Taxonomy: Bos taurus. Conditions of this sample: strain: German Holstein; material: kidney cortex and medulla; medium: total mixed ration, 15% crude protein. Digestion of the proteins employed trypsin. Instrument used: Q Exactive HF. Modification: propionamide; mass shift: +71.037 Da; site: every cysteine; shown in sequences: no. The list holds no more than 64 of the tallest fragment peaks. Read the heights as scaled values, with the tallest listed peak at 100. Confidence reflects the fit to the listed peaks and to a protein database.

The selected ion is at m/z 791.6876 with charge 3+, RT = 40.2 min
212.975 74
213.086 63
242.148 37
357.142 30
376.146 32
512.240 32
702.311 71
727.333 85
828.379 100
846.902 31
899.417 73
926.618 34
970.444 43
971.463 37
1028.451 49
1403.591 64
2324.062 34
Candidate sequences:
* LQGTEDPTQPDYEATSQSYSR (90%)
Chemical formula: C99H149N27O41
Calculated mass: 2372.0404 Da
Bonds covered: 7 of 20
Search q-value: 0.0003
Stretches of unproven order: L1-Q2, G3-Q9, P10-Y12, S16-Q17, S18-R21
Peaks accounted for:
212.975 74 unknown
213.086 63 int. DP
242.148 37 b2
357.142 30 unknown
376.146 32 int. PDY
512.240 32 y4
702.311 71 y12²⁺
727.333 85 y6
828.379 100 y7
846.902 31 unknown
899.417 73 y8
926.618 34 unknown
970.444 43 b9
971.463 37 unknown
1028.451 49 y9
1403.591 64 y12
2324.062 34 unknown